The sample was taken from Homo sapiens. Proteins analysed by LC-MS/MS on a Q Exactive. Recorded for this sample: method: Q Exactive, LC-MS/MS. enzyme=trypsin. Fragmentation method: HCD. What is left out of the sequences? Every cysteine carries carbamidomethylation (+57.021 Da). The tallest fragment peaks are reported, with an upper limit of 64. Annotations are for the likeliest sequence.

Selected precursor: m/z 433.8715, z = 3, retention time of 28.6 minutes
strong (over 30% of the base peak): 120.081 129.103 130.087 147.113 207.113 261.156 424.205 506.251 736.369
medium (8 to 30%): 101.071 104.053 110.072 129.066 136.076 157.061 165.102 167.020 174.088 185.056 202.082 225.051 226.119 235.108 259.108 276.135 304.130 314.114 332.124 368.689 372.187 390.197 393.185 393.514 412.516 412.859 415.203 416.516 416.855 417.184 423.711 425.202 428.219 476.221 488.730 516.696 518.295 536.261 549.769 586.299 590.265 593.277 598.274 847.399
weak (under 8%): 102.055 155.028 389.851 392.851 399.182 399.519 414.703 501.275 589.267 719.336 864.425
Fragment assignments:
m/z 147.11: y(1)
m/z 261.16: y(2)
m/z 390.20: y(3)
m/z 518.30: y(4)
m/z 736.37: y(6)
m/z 368.69: y(6)++
m/z 864.43: y(7)
m/z 506.25: y(8)++
m/z 549.77: y(9)++
m/z 593.28: y(10)++
m/z 202.08: b(2)
m/z 129.10: y(1)-H2O
m/z 130.09: y(1)-NH3
m/z 372.19: y(3)-H2O
m/z 719.34: y(6)-NH3
m/z 847.40: y(7)-NH3
m/z 423.71: y(7)-H2O++
m/z 424.21: y(7)-NH3++
m/z 185.06: b(2)-NH3
m/z 174.09: a(2)
m/z 207.11: internal SF-CO
m/z 235.11: internal SF
m/z 276.14: internal FQ
m/z 476.22: internal SMKE
m/z 101.07: Imm-Q
m/z 102.06: Imm-E
m/z 104.05: Imm-M
m/z 120.08: Imm-F
Call: NSSFQSMKENK
Match probability: 99%
Formula: C53H86N16O20S
Backbone bonds with an ion: 9 of 10
From protein: Sulfotransferase 2A1 (SULT2A1, Q06520)
Residues: 217-227
Protein's organism: Homo sapiens
Precursor neutral mass: 1298.593 Da
Stretches of unproven order: S6-M7